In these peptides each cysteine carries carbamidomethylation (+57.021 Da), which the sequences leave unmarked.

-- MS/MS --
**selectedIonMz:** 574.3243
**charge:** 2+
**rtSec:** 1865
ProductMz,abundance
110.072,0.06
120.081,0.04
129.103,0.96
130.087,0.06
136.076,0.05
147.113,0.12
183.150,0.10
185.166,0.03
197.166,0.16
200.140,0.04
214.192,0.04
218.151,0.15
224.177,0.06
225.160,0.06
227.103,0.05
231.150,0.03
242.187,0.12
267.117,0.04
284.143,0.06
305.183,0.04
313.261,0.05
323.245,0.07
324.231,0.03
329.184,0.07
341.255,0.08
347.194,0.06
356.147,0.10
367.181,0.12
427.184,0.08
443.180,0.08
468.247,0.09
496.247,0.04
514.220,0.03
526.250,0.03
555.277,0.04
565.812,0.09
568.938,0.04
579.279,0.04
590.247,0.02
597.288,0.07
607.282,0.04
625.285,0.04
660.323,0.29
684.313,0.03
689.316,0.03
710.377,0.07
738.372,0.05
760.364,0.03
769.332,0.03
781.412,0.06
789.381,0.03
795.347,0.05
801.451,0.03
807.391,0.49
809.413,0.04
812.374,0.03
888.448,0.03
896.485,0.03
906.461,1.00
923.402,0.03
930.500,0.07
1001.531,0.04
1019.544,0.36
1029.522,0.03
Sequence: KIVFSPEEAK
ID confidence: very high, 99%
Modified residues: none
Bonds covered: 7 of 9
Protein match: Succinate--CoA ligase [ADP-forming] subunit beta, mitochondrial (SUCLA2, Q9P2R7)
Neutral mass: 1146.634 Da
Residues whose order the peaks leave open: S5-E7
Fragment matches:
* 120.081 = immonium F
* 129.103 = y(1)-H2O
* 130.087 = y(1)-NH3
* 147.113 = y(1)
* 200.140 = y(2)-H2O
* 214.192 = a(2)
* 218.151 = y(2)
* 224.177 = b(2)-H2O
* 225.160 = b(2)-NH3
* 227.103 = int. PE
* 242.187 = b(2)
* 313.261 = a(3)
* 323.245 = b(3)-H2O
* 324.231 = b(3)-NH3
* 329.184 = y(3)-H2O
* 341.255 = b(3)
* 347.194 = y(3)
* 356.147 = int. PEE
* 427.184 = int. PEEA
* 443.180 = int. SPEE
* 555.277 = y(5)-H2O
* 565.812 = p-NH3++
* 660.323 = y(6)
* 789.381 = y(7)-H2O
* 801.451 = b(7)
* 807.391 = y(7)
* 888.448 = y(8)-H2O
* 906.461 = y(8)
* 930.500 = b(8)
* 1001.531 = b(9)
* 1019.544 = y(9)

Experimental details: The sample was obtained from Homo sapiens. The data were collected using HCD fragmentation.